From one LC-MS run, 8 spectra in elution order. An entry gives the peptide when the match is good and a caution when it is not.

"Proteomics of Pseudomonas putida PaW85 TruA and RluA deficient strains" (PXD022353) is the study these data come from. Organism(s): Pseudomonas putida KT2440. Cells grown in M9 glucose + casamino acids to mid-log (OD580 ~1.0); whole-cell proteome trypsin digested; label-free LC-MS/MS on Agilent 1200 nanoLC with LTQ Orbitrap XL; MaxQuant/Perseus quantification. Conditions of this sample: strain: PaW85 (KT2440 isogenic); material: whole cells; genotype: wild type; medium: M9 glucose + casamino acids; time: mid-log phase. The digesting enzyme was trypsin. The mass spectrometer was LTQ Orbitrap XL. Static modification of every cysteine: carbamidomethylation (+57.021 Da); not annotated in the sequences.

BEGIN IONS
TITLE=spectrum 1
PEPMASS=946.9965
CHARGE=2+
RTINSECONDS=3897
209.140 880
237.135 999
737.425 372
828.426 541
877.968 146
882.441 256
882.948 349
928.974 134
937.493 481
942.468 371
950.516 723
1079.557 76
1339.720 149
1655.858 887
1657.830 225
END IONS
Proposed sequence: HVGGTTFLEPVGHRQEK picked at isotope +1 (0.90)
Peak annotations: y8 at 950.516, y9 +E at 1079.557, y11 +FL at 1339.720, y15 at 1655.858, y15^2+ at 828.426, y16^2+ +V at 877.968, b2 +HV at 237.135, b9 at 942.468, a2 at 209.140, precursor-H2O^2+ at 937.493

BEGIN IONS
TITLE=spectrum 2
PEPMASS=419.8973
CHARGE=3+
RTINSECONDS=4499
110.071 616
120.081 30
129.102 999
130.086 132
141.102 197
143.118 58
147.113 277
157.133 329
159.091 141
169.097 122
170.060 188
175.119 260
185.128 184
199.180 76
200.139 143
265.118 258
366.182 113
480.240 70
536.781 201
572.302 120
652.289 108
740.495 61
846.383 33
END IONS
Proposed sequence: LALIDGNRCPK picked at isotope +1 (0.99)
Peak annotations: y1 +K at 147.113, y6^2+ at 366.182, y7 +D at 846.383, y8^2+ +I at 480.240, y9^2+ +L at 536.781, y10^2+ +A at 572.302, b2 +LA at 185.128, y1-H2O at 129.102, y1-NH3 at 130.086, a2 at 157.133

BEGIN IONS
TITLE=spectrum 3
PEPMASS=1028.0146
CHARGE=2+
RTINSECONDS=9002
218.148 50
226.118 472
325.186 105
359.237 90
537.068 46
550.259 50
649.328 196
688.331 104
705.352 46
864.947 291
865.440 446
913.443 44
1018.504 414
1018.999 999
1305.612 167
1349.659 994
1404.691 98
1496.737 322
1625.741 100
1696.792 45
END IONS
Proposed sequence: QTKAEFPEGIASYGTDALR picked at isotope +1 (0.60)
Peak annotations: y3 +ALR at 359.237, y13 at 1349.659, y14 +F at 1496.737, y16 +AE at 1696.792, b6 at 705.352, b6-NH3 at 688.331, b8-H2O at 913.443, precursor-H2O^2+ at 1018.504, precursor-NH3^2+ at 1018.999

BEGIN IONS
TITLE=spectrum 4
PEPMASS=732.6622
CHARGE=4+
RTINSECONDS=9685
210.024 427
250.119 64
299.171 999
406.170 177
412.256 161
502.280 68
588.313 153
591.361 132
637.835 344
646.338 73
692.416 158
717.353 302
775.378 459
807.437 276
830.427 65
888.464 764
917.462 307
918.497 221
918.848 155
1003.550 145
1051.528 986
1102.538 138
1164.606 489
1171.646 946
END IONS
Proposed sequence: ATGVGLHSGEKVYLTLKPAPVDTGIVFR picked at isotope +2 (0.60)
Peak annotations: y5 at 591.361, y6 +T at 692.416, y7 +D at 807.437, y9 +PV at 1003.550, y9^2+ at 502.280, y11 +PA at 1171.646

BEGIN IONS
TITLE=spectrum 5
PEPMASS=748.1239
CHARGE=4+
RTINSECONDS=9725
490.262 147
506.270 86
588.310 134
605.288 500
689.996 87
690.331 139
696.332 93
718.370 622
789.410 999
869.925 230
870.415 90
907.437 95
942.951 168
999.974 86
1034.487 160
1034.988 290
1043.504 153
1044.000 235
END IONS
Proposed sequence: KLTQSYQDVQDHLAEGANSLALDDVTR picked at isotope +2 (0.90)
Peak annotations: y4 at 490.262, y5 +D at 605.288, y6 +L at 718.370, y7 +A at 789.410, b16^2+ at 907.437, b17^2+ +A at 942.951, b18^2+ +N at 999.974, b19^2+ +S at 1043.504, b15-H2O^2+ at 869.925, b15-NH3^2+ at 870.415, b19-H2O^2+ at 1034.487, b19-NH3^2+ at 1034.988, b19^2+ M+1 at 1044.000

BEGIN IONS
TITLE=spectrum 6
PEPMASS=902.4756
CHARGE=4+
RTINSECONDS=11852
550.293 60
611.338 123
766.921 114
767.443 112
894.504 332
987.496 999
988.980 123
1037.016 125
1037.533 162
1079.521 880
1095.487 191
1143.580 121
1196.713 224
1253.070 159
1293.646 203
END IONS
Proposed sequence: IDAPLRDIPQTVNVVPESVIKDQGAQSMEDVLK picked at isotope +2 (0.55)
Peak annotations: y18^2+ at 987.496, y19^2+ +V at 1037.016, y21^2+ +NV at 1143.580, b8 at 894.504, b14^2+ at 766.921

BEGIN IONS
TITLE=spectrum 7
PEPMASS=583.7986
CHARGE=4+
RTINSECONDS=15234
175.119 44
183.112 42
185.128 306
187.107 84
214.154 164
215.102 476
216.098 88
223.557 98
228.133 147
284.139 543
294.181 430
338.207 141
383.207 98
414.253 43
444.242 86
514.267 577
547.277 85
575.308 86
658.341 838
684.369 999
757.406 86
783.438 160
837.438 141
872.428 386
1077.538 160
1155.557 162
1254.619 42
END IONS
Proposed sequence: TKVDVDVDPWVYMVGLGYKF picked at isotope +1 (0.90); else TKVDVDVDPWVYMVGIGYKF picked at isotope +1 (0.05)
Peak annotations under the best match: y2 +KF at 294.181, y4 +GY at 514.267, y6 +GL at 684.369, y7 +V at 783.438, y9 +YM at 1077.538, y14^2+ at 837.438, b4 at 444.242, b6 +VD at 658.341, b7 +V at 757.406, b8 +D at 872.428, b10 +PW at 1155.557, b11 +V at 1254.619, int. VD-CO at 187.107, int. VD at 215.102, int. GLG at 228.133, int. PW at 284.139, int. PWV at 383.207

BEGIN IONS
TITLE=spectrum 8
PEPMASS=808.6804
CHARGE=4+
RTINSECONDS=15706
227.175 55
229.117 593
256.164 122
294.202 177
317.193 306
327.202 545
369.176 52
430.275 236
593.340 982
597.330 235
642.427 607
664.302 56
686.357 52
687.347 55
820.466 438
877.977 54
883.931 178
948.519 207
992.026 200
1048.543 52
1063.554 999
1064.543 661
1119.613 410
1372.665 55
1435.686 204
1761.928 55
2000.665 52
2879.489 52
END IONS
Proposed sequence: DLLNKLN[Deamidated]GMGLSDVLIVSDAVDQNLYLAAR (0.55); else DLLNKLNGMGLSDVLIVSDAVDQNLYLAAR picked at isotope +1 (0.20); else DLLN[Deamidated]KLNGMGLSDVLIVSDAVDQNLYLAAR (0.15)
Peak annotations under the best match: y3 +AAR at 317.193, y4 +L at 430.275, y5 +Y at 593.340, y7 +NL at 820.466, y8 +Q at 948.519, y9 +D at 1063.554, b2 +DL at 229.117, b13 at 1372.665, int. LL at 227.175, int. LAA at 256.164